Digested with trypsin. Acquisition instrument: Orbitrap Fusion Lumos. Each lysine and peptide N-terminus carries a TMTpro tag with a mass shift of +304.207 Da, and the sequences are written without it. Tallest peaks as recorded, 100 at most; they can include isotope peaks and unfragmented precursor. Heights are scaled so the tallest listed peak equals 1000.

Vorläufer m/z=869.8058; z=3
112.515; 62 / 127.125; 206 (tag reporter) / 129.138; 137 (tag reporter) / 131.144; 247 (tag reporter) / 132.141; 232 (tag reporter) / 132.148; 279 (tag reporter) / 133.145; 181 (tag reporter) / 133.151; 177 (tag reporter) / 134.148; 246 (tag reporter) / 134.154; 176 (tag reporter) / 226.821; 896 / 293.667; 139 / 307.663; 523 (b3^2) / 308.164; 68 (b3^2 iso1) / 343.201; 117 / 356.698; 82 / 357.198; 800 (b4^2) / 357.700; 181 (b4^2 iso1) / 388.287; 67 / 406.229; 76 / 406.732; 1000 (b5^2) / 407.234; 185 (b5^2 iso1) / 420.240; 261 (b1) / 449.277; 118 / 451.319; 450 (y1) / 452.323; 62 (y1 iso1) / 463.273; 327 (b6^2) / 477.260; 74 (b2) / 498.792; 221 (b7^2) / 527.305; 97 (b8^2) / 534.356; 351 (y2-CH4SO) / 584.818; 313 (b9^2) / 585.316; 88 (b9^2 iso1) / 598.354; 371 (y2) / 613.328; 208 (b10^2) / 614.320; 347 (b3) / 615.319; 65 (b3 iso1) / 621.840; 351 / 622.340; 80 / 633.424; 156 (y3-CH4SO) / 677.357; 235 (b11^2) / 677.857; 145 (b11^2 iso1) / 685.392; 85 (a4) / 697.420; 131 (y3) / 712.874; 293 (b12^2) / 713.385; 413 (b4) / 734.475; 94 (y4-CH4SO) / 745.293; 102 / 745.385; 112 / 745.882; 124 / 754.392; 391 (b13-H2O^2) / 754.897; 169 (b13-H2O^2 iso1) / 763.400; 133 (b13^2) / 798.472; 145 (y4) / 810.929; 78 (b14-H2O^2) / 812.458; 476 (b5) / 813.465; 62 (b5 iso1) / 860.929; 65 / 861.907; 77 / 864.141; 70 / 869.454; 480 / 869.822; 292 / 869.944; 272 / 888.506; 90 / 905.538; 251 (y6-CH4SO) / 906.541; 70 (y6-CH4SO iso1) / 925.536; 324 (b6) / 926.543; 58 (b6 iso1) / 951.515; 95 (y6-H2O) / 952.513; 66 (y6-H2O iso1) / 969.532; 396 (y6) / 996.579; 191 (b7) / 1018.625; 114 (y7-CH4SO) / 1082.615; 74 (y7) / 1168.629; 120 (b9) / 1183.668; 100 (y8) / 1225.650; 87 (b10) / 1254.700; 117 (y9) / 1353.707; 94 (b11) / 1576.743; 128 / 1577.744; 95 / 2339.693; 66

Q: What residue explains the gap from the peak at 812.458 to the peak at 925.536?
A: Gap 113.078: leucine or isoleucine (L/I), residue mass 113.084.

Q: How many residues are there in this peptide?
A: Length: 20 residues.

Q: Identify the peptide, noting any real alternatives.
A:
1) N[Deamidated]GHVVIAGDGQATLGNTVM[Oxidation]K - confident, 99%

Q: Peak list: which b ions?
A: b1, b2, b3, b4, b5, b6, b7, b8, b9, b10, b11, b12 and b13.

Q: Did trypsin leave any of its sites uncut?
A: No missed cleavages.